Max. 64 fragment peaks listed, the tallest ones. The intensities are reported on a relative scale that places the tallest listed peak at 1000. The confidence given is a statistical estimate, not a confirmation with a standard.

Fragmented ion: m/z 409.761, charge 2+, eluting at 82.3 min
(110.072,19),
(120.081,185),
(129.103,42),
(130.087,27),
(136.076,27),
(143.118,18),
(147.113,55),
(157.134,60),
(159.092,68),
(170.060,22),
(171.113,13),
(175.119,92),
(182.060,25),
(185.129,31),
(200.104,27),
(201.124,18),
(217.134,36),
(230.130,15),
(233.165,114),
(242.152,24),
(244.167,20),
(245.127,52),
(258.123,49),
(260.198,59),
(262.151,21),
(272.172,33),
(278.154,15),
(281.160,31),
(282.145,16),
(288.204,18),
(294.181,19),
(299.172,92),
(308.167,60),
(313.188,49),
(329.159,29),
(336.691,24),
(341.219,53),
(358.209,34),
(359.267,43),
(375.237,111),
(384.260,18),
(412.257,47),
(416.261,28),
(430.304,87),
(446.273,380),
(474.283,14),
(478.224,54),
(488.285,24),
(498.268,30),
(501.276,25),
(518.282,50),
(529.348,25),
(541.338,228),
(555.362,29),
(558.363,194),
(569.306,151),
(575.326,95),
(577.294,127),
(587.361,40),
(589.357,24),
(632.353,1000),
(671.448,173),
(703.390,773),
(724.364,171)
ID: FLQAVLK
Posterior probability: 99%
Modifications: none
Formula: C40H67N9O9
Calculated mass: 817.5062 Da
Matched intensity: 25%
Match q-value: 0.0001
Protein match: HEAT repeat-containing protein (BN1205_024070, B9PGR6)
Position in protein: 971-977
Taxon: Toxoplasma gondii
Neutral mass: 817.507 Da
Residues the ladder does not order: none
Fragment ions:
- 120.081: immonium F
- 129.103: y1-H2O+
- 130.087: y1-NH3+
- 147.113: y1+
- 233.165: a2+
- 260.198: y2+
- 299.172: QAV internal
- 313.188: LQA internal
- 359.267: y3+
- 412.257: LQAV internal
- 430.304: y4+
- 541.338: y5-NH3+
- 558.363: y5+
- 671.448: y6+

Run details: Species listed for the study: Homo sapiens and Toxoplasma gondii RH. Sample details: strain: RH AP2XII-1 mAID / AP2XI-2 mAID; material: infected human foreskin fibroblast cells; genotype: AP2XII-1 and AP2XI-2 conditional double knockdown (auxin-inducible degron); treatment: indole-3-acetic acid (AP2 depletion); time: 48 h; medium: DMEM with 10% fetal bovine serum. Peptides were generated by digestion with trypsin. The peptides were measured on Q Exactive HF.